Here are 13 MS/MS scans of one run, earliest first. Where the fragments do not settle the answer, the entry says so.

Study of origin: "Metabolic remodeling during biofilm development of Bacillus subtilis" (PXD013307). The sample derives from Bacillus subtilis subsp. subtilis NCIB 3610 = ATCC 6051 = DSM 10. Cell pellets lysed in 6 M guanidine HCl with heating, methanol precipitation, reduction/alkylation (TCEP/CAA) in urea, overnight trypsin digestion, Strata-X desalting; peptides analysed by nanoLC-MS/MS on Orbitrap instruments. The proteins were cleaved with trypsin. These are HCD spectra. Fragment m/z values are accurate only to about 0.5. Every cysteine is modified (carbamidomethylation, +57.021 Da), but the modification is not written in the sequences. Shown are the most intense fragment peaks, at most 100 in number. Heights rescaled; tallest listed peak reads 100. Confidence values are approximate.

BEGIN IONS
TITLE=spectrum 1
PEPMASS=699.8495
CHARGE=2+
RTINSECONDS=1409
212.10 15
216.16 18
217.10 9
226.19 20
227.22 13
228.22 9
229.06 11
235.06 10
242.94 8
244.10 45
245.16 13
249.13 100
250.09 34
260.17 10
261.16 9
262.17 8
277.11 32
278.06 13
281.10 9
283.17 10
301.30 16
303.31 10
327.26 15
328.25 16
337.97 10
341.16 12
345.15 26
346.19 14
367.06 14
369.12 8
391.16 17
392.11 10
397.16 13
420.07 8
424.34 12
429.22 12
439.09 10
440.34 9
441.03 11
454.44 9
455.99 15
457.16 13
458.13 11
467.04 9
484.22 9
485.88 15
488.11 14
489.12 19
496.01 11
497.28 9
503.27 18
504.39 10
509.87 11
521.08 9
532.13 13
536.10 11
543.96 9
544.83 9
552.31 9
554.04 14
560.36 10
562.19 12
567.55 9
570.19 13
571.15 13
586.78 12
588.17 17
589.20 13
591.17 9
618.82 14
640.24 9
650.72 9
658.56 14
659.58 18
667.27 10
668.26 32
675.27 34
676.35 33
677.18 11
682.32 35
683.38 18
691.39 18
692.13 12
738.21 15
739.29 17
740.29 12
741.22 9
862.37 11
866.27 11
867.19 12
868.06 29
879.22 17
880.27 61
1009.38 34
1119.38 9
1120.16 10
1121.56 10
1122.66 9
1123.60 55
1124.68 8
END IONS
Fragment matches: 249.13 = a2 | 277.11 = b2 | 345.15 = y2 | 391.16 = b3 | 503.27 = b4-NH3 | 588.17 = y5 | 675.27 = y6 | 879.22 = y8
Sequences that fit:
1. YLNEGFSGGEK[Butyryl]K 0.55
2. YLNEGFSGGEKK[Butyryl] 0.30
3. none of these 0.15
Same sequence; the site is what is uncertain.

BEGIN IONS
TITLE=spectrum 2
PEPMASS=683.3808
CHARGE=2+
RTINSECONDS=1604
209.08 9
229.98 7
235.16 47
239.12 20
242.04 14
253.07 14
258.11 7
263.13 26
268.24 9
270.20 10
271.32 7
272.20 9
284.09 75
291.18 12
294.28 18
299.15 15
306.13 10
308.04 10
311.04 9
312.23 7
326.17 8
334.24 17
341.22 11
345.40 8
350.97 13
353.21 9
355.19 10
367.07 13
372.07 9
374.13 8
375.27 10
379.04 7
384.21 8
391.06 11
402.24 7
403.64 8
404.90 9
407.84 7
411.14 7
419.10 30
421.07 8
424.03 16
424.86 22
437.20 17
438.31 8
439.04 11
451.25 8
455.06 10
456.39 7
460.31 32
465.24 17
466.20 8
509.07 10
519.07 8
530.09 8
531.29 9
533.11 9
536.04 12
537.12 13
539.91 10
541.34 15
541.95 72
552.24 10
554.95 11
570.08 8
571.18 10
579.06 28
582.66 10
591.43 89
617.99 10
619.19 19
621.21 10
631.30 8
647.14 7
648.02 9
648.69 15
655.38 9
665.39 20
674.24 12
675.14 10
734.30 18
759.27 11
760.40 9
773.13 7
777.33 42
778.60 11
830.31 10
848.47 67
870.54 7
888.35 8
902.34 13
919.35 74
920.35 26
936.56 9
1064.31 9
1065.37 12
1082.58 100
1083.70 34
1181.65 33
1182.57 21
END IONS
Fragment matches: 284.09 = b3 | 294.28 = y2 | 424.86 = y8++ | 460.31 = y9++ | 465.24 = y5 | 541.95 = y10++ | 591.43 = y11++ | 648.02 = y12++ | 674.24 = precursor-H2O++ | 777.33 = y7 | 848.47 = y8 | 919.35 = y9 | 920.35 = y9 M+1 | 1082.58 = y10 | 1083.70 = y10 M+1 | 1181.65 = y11 | 1182.57 = y11 M+1
Sequences that fit:
1. AIVYAAK[Butyryl]NGGGFK 0.65
2. none of these 0.35

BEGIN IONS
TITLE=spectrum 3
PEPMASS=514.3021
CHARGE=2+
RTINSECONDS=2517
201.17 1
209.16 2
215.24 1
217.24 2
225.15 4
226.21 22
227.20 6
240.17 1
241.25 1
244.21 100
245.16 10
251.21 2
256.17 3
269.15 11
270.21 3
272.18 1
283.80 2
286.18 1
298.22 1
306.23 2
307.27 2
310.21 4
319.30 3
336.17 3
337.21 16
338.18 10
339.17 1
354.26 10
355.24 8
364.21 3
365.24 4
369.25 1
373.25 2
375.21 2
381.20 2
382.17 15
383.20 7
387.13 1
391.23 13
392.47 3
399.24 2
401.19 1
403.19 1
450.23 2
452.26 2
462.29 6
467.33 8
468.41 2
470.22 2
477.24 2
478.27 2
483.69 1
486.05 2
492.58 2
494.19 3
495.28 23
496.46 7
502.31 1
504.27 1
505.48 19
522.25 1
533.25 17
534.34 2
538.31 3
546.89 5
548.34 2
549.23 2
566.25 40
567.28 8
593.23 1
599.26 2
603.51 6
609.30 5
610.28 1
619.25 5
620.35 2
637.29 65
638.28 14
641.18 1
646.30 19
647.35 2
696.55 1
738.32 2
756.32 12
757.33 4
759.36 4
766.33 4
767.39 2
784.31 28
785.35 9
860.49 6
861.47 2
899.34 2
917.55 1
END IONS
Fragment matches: no assignments
Sequences that fit: not identified

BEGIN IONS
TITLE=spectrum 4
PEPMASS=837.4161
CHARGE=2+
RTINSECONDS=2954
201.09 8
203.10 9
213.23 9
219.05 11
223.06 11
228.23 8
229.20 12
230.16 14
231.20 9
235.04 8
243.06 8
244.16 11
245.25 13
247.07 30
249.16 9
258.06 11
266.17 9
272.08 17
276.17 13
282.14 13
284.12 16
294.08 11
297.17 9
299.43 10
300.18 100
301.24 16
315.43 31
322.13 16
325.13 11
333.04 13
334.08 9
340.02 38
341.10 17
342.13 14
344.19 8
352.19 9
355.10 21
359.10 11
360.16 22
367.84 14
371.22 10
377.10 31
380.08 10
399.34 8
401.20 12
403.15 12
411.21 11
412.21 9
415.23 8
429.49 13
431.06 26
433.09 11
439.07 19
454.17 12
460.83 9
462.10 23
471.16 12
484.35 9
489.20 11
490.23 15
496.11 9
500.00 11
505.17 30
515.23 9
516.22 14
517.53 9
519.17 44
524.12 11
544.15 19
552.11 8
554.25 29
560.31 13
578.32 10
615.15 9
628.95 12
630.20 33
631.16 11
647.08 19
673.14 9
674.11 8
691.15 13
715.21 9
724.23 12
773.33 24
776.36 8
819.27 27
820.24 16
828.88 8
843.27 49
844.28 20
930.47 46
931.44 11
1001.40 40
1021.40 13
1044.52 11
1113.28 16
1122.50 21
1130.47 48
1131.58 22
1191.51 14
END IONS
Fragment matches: 272.08 = a3 | 282.14 = b3-H2O | 300.18 = b3 | 403.15 = a4 | 431.06 = b4 | 462.10 = y4 | 516.22 = a5 | 519.17 = y5 | 544.15 = b5 | 630.20 = y6-NH3 | 631.16 = y6-NH3 M+1 | 647.08 = y6 | 673.14 = b6 | 843.27 = y8 | 844.28 = y8 M+1 | 930.47 = y9 | 931.44 = y9 M+1 | 1001.40 = y10 | 1130.47 = y11 | 1131.58 = y11 M+1
Sequences that fit:
1. ALDMLEASPVQGFD[Dehydrated]AK 0.85
2. none of these 0.15
Source protein: Malate dehydrogenase (mdh, P49814); Protein's organism: Bacillus subtilis

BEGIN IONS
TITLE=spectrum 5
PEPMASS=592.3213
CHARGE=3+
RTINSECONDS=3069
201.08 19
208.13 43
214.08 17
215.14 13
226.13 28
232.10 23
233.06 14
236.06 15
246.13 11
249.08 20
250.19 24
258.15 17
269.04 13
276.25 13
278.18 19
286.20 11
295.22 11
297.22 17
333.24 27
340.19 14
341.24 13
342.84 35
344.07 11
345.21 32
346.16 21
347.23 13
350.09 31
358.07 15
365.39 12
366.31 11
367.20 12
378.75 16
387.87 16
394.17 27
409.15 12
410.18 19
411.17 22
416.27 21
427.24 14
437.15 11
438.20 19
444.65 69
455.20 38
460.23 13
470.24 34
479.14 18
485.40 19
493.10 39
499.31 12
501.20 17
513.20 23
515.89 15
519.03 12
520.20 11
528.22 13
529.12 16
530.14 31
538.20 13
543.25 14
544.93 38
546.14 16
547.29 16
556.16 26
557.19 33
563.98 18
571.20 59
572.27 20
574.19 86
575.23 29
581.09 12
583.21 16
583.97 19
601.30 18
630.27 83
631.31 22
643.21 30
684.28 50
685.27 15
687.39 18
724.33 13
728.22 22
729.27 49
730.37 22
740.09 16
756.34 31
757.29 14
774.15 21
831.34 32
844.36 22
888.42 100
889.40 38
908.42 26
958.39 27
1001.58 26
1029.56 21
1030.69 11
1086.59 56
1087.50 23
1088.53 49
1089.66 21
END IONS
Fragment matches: 246.13 = y2 | 333.24 = y3 | 342.84 = y6++ | 387.87 = b8++ | 411.17 = b5 | 444.65 = y8++ or b9++ | 470.24 = y4 | 501.20 = y9++ | 544.93 = y10++ | 556.16 = b6-H2O | 557.19 = b6-NH3 | 571.20 = y5 | 572.27 = y5 M+1 | 574.19 = b6 | 575.23 = b6 M+1 | 601.30 = y11++ | 684.28 = y6 | 685.27 = y6 M+1 | 740.09 = y13++ | 756.34 = b15-H2O++ or b8-H2O | 831.34 = y7 | 888.42 = y8 | 889.40 = y8 M+1 | 1001.58 = y9 | 1088.53 = y10 | 1089.66 = y10 M+1
Sequences that fit:
1. GT[Dehydrated]GVNYISLGFLTHSVK 0.85
2. none of these 0.15
Source protein: Probable nicotinate-nucleotide pyrophosphorylase [carboxylating] (nadC, P39666); Protein's organism: Bacillus subtilis

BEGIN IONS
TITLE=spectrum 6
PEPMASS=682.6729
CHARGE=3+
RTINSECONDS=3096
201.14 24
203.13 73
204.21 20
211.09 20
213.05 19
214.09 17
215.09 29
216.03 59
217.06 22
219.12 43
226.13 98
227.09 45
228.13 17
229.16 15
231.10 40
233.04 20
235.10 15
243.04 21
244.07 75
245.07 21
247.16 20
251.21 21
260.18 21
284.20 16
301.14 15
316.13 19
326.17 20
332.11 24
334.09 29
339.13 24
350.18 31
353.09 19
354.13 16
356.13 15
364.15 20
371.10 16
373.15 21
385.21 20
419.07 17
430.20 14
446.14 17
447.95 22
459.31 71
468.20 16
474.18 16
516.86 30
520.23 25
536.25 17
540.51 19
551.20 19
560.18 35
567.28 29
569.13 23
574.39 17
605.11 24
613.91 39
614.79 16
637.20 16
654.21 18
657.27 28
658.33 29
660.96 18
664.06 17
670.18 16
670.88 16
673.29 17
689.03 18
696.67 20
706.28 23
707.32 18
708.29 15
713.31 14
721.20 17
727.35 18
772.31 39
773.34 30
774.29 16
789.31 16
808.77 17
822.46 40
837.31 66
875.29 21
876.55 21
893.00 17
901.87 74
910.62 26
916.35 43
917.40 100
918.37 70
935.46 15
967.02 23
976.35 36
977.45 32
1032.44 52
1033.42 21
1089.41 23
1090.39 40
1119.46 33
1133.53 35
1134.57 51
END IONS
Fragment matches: 216.03 = a2 | 244.07 = b2 | 260.18 = y2 | 373.15 = b3 | 430.20 = b4 | 446.14 = y3 | 560.18 = y4 | 613.91 = y10++ | 706.28 = b6 | 837.31 = y14++ | 875.29 = y7 | 901.87 = y15++ | 976.35 = y8 | 1089.41 = y9
Sequences that fit:
1. NEEGYLLHLTADENWLK via the M+1 peak 0.98
Source protein: tRNA nuclease WapA (wapA, Q07833); Protein's organism: Bacillus subtilis

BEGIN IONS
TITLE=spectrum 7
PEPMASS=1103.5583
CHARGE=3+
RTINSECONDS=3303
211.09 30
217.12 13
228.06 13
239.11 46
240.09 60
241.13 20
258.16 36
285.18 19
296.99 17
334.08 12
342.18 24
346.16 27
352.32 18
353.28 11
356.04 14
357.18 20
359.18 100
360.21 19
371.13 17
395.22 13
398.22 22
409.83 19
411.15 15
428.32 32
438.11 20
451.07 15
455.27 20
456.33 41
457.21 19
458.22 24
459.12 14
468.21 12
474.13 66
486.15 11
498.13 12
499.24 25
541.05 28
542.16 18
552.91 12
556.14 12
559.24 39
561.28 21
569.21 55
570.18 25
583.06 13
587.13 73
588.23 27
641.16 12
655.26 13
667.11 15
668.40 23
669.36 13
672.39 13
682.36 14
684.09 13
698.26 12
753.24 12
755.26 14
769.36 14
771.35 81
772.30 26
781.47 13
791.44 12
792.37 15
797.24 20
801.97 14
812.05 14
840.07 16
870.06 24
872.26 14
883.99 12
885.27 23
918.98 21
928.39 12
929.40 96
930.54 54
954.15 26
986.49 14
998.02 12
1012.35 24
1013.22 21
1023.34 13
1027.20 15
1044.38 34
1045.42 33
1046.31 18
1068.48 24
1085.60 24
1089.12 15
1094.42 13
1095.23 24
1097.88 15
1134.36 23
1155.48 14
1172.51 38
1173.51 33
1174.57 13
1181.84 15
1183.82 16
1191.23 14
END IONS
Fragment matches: 240.09 = b2-H2O | 258.16 = b2 | 342.18 = y3-NH3 or b3-NH3 | 359.18 = y3 | 360.21 = y3 M+1 | 474.13 = b4 or y4 | 559.24 = a5 | 561.28 = y5 | 569.21 = b5-H2O | 587.13 = b5 | 588.23 = b5 M+1 | 771.35 = y7 | 772.30 = y7 M+1 | 918.98 = y17++ | 928.39 = b8 | 929.40 = y9 | 930.54 = y9 M+1 | 1044.38 = y10 | 1155.48 = b10 | 1172.51 = y11 | 1173.51 = y11 M+1 | 1191.23 = y22++
Sequences that fit:
1. KETDLPIMLNVSMHEQ[Deamidated]GVLQDGTPLSDALR 0.45
2. KETDLPIMLNVSMHEQGVLQ[Deamidated]DGTPLSDALR 0.35
3. KETDLPIMLNVSMHEQGVLQDGTPLSDALR via the M+1 peak 0.10
Source protein: Bifunctional homocysteine S-methyltransferase/5,10-methylenetetrahydrofolate reductase (yitJ, O06745); Protein's organism: Bacillus subtilis

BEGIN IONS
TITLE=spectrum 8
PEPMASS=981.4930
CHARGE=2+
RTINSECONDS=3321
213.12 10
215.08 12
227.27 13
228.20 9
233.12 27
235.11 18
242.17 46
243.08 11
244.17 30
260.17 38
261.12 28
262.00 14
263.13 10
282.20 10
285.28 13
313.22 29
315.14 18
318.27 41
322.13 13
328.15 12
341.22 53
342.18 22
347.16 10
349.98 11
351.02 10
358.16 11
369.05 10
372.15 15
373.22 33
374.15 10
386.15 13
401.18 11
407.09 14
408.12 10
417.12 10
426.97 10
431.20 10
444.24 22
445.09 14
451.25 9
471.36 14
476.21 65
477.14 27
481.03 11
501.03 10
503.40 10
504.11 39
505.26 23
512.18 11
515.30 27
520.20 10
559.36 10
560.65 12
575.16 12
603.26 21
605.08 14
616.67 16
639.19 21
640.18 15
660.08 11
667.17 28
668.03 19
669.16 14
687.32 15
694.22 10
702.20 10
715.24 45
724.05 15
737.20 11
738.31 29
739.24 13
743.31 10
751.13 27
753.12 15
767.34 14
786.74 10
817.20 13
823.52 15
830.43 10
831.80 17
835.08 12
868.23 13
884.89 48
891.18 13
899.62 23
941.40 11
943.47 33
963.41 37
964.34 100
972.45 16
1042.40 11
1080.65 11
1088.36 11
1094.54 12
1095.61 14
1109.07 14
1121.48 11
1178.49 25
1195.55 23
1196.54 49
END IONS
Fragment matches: 233.12 = a2 | 242.17 = y2-H2O | 260.17 = y2 | 318.27 = b3 | 373.22 = y3 | 374.15 = y3 M+1 | 444.24 = y4 | 476.21 = a4 | 504.11 = b4 | 515.30 = y5 | 639.19 = a5 | 667.17 = b5 | 738.31 = a6 | 1094.54 = y10 | 1178.49 = y11-NH3 | 1195.55 = y11
Sequences that fit:
1. YPGWYVTGYEETAAILK via the M+1 peak 0.99
Source protein: Biotin biosynthesis cytochrome P450 (bioI, P53554); Protein's organism: Bacillus subtilis

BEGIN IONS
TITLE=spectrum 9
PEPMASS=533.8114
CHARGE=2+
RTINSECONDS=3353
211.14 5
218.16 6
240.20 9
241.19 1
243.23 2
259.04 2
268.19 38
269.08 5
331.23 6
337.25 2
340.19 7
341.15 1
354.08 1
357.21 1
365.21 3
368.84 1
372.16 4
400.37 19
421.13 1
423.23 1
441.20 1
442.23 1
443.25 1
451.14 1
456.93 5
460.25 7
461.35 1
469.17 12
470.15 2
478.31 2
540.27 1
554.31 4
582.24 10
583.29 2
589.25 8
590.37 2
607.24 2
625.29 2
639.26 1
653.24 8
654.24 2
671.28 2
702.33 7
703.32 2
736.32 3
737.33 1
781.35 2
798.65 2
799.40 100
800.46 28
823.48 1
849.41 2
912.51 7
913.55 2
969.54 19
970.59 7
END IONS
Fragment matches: 218.16 = y2 | 240.20 = a3 | 268.19 = b3 | 331.23 = y3 | 365.21 = b4 | 400.37 = y7++ | 456.93 = y8++ | 607.24 = b6 | 702.33 = y6 | 703.32 = y6 M+1 | 736.32 = b7 | 737.33 = b7 M+1 | 781.35 = y7-H2O | 799.40 = y7 | 800.46 = y7 M+1 | 912.51 = y8 | 913.55 = y8 M+1 | 969.54 = y9 | 970.59 = y9 M+1
Sequences that fit:
1. PGLPLEELAK 0.99
Source protein: UDP-glucose 6-dehydrogenase TuaD (tuaD, O32271); Protein's organism: Bacillus subtilis

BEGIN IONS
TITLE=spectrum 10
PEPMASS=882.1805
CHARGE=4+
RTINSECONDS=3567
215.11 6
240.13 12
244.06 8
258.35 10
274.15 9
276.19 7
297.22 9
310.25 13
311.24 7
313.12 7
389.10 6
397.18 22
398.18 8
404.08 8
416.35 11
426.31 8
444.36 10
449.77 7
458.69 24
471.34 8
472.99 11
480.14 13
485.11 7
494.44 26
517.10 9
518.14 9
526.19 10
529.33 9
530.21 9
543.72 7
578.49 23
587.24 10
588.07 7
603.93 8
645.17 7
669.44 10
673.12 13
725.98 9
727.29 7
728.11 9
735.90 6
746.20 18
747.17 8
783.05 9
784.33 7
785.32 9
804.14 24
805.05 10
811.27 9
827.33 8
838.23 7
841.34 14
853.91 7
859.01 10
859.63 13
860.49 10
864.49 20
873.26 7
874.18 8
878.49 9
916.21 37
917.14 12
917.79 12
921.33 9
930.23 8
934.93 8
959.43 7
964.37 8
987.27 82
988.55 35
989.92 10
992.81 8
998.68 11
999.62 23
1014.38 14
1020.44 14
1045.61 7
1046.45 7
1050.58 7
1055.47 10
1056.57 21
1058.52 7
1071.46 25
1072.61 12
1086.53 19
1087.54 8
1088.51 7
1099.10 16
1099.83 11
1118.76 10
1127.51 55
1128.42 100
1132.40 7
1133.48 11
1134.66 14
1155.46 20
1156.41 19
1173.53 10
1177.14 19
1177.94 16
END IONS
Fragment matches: 310.25 = y2 | 397.18 = y3 | 398.18 = y3 M+1 | 458.69 = b9++ | 472.99 = b4 | 526.19 = y4 | 530.21 = b5 | 543.72 = b11++ | 587.24 = b12++ | 645.17 = b6 | 673.12 = y5 | 728.11 = b7-H2O | 735.90 = y12++ | 746.20 = b7 | 747.17 = b7 M+1 | 804.14 = y6 | 805.05 = y6 M+1 | 916.21 = b9 | 917.14 = b9 M+1 | 987.27 = b10 | 1014.38 = y8 | 1055.47 = y17++ | 1071.46 = y9 | 1072.61 = y9 M+1 | 1086.53 = b11 | 1087.54 = b11 M+1 | 1099.10 = y18++ | 1127.51 = y19++ | 1155.46 = b12-H2O | 1156.41 = b12-H2O M+1 | 1173.53 = b12 | 1177.14 = y20++
Sequences that fit:
1. N[Deamidated]GYHGDTIGAVSVGSIELFHHVYGPLMFESYK 0.95
Source protein: L-Lysine--8-amino-7-oxononanoate transaminase (bioK, P53555); Protein's organism: Bacillus subtilis

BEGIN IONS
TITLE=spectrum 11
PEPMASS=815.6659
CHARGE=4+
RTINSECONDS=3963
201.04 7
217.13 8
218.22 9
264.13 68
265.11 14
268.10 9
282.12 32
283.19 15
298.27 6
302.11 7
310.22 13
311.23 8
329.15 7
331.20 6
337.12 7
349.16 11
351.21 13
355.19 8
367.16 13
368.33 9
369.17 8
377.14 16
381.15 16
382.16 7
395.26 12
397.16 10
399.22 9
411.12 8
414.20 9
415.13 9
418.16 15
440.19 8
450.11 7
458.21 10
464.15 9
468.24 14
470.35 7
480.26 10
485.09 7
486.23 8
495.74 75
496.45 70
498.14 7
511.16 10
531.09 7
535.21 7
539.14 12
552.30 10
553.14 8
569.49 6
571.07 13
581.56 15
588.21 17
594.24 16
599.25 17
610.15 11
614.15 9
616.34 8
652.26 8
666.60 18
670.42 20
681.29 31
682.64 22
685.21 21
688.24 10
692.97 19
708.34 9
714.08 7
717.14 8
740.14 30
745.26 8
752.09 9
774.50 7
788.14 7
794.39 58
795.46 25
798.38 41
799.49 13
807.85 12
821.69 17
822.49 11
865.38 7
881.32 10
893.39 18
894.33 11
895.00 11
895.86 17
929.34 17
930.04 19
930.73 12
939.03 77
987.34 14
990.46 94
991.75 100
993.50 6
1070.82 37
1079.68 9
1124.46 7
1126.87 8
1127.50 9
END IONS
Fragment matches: 201.04 = y2-NH3 | 218.22 = y2 | 329.15 = b3 | 381.15 = y3 | 440.19 = b4-H2O | 458.21 = b4 | 480.26 = y4 | 495.74 = y9++ | 588.21 = b5-NH3 | 594.24 = y5 | 681.29 = y6 | 692.97 = y13++ | 794.39 = y7 | 795.46 = y7 M+1 | 893.39 = y8 | 894.33 = y8 M+1 | 895.00 = b14++ | 990.46 = y9 | 993.50 = b8-NH3
Sequences that fit:
1. AKEEFEEFLHAFYFSPPSIPVISNVYAK 0.99
Source protein: Polyketide biosynthesis malonyl CoA-acyl carrier protein transacylase PksC (pksC, O34825); Protein's organism: Bacillus subtilis

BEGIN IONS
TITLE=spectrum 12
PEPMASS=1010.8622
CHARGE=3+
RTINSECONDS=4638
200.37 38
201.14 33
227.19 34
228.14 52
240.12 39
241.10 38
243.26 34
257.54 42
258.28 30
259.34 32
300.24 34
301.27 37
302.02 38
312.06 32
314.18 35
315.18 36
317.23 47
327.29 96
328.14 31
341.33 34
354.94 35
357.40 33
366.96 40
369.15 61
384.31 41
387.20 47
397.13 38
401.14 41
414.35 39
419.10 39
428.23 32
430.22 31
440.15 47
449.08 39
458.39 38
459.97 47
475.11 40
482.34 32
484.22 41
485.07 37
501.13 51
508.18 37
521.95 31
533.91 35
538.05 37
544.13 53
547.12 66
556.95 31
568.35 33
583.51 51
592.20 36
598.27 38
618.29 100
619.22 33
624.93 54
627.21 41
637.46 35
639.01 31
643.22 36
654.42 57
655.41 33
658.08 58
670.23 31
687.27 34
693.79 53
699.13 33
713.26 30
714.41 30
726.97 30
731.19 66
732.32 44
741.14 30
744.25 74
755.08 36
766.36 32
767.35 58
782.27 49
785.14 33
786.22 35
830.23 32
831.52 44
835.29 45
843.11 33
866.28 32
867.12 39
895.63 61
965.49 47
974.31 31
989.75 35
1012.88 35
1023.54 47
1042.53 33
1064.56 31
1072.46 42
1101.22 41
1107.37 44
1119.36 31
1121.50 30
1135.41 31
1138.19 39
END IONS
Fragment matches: no assignments
Sequences that fit: unassigned

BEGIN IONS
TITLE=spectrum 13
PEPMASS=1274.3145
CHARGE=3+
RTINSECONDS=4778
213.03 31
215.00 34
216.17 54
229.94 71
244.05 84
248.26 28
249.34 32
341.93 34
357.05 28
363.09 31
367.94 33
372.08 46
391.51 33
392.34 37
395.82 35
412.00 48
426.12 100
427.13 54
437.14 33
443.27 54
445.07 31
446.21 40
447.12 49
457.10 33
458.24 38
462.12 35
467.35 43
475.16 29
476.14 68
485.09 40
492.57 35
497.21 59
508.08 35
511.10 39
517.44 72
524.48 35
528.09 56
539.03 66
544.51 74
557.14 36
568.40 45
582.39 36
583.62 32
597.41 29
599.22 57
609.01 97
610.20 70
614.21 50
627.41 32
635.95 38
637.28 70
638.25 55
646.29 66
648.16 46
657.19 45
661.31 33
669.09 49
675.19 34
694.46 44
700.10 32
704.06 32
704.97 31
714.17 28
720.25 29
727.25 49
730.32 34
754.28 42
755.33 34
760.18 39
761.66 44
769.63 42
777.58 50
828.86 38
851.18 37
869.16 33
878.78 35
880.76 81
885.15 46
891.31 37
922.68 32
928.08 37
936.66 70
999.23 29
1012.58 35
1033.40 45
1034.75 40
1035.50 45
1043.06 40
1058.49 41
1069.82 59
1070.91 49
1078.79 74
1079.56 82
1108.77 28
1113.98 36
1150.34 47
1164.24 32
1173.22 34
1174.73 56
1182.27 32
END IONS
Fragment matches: 216.17 = a2 | 244.05 = b2 | 357.05 = b3 | 363.09 = y3 | 475.16 = y4-NH3 | 720.25 = y19+++ | 754.28 = y6 | 891.31 = y7
Sequences that fit:
1. ENLSLIVTAIKMVSYKEGAAFFSALMN[Deamidated]HVYESTR 0.85
2. none of these 0.15
Source protein: SF3 helicase domain-containing protein (SC09_Contig28orf00221, A0A0D1KMM8); Protein's organism: Bacillus subtilis